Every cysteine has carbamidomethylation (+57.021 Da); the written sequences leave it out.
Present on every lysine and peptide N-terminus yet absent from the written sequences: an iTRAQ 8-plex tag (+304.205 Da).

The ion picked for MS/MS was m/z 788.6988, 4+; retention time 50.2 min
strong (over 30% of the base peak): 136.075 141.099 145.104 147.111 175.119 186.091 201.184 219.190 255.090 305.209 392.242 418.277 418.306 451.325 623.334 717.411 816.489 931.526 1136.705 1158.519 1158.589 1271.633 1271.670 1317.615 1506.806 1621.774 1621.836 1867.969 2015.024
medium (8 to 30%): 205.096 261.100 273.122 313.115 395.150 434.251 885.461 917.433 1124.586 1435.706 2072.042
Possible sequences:
1) ELGLVDGQELAVADVTTPQTVLFK 0.60
Observed mass: 3150.766 Da
Fragment matches: 434.251 = b1+ | 451.325 = y1+ | 931.526 = b6+ | 1136.705 = y7+

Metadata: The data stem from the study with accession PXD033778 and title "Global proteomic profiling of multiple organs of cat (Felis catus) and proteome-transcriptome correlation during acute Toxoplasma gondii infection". This one is from Felis catus. The sample: time: 7 days post-infection. Enzymatic digestion was performed using trypsin. Instrument of acquisition: TripleTOF 5600.